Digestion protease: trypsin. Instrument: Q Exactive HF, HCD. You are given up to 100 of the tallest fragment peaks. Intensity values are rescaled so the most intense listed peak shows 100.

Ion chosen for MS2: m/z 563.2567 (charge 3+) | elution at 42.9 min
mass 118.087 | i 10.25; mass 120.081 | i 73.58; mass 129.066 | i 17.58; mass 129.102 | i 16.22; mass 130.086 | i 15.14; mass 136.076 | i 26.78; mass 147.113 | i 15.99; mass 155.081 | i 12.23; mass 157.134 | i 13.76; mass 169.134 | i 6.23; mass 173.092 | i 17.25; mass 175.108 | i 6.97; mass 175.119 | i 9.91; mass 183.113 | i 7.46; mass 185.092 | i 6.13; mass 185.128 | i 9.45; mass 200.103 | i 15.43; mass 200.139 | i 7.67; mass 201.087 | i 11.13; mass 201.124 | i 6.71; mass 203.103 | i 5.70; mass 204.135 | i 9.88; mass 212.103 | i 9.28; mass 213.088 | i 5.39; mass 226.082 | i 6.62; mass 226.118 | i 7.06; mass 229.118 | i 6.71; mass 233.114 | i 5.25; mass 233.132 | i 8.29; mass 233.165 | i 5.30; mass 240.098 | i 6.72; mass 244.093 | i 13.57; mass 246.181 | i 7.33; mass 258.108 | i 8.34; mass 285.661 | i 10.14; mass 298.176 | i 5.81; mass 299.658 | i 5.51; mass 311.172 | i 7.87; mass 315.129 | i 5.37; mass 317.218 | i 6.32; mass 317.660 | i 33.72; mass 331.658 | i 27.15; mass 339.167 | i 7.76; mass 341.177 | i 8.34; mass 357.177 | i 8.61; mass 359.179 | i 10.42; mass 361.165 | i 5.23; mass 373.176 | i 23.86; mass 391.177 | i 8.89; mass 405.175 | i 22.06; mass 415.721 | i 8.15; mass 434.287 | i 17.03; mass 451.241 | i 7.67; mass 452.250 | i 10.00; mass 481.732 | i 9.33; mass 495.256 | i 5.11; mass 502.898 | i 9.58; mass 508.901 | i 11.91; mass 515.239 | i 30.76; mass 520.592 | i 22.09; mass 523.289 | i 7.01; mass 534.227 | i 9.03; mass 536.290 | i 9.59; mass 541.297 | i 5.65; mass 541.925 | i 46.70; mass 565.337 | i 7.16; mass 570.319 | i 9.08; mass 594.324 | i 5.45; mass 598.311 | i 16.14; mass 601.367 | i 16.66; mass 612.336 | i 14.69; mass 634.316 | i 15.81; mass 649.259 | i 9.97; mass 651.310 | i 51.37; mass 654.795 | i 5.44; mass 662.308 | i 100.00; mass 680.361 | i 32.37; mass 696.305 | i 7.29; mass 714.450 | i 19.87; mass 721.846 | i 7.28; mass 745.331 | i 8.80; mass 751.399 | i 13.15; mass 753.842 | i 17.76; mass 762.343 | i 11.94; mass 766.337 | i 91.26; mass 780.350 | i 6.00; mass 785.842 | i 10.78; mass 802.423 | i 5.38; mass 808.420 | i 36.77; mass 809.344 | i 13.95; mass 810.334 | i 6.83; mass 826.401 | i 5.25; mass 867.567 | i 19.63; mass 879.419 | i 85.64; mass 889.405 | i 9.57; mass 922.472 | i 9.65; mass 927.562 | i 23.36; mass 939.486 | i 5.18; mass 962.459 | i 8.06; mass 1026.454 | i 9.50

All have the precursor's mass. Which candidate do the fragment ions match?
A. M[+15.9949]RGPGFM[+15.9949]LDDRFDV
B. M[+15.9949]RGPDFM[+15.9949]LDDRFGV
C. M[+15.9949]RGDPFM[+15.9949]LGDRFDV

A fits best. Matches (b and y ions) = 14 for A, 4 for B and 7 for C.

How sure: 99%
Fragment ions: y1 118.087, y2 233.114, y5 651.310, y6 766.337, y7 879.419, y8 1026.454, b3 361.165, b5 515.239, b6 662.308, b6^2 331.658, b7 809.344, b7^2 405.175, b11^2 654.795, b13^2 785.842, y8-CH4SO 962.459, b5-CH4SO 451.241, b6-CH4SO 598.311, a6 634.316, p-CH4SO^3 541.925, internal GPG 212.103, internal DDRF 534.227, Imm-F 120.081